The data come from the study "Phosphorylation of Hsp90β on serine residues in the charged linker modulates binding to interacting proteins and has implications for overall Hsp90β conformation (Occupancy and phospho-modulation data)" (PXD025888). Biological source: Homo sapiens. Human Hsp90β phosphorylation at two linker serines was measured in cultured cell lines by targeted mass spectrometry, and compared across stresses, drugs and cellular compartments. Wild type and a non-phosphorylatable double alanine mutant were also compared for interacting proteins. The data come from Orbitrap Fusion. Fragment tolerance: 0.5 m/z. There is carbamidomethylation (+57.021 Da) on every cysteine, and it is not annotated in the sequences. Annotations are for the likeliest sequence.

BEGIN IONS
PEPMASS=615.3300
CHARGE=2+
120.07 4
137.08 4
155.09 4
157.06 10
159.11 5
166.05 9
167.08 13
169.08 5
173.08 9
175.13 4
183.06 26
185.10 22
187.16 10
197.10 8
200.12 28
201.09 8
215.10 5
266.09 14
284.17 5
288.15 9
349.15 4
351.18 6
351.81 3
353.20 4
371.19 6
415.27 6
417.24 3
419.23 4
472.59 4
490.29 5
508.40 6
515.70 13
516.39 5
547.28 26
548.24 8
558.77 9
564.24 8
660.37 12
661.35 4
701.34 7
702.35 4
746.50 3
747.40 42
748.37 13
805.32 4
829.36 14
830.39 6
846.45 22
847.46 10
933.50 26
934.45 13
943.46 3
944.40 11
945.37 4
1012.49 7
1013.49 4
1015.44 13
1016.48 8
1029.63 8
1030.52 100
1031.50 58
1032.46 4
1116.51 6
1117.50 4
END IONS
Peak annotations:
185.10 → y1
419.23 → y3
490.29 → y4
547.28 → y5
660.37 → y6
747.40 → y7
846.45 → y8
933.50 → y9
1030.52 → y10
515.70 → y10^2
200.12 → b2
167.08 → y1-H2O
829.36 → y8-NH3
1012.49 → y10-H2O
183.06 → b2-NH3
548.24 → y5 iso1
661.35 → y6 iso1
748.37 → y7 iso1
830.39 → y8-NH3 iso1
847.46 → y8 iso1
934.45 → y9 iso1
1031.50 → y10 iso1
Best match: AQPSVSLGAAYR[+10.0083] (very strong, 99%)
Modifications: a heavy SILAC label on R12 | Calculated monoisotopic mass: 1228.6440 Da | Protein match: RNA-binding protein 14 (RBM14, Q96PK6) | Protein's organism: Homo sapiens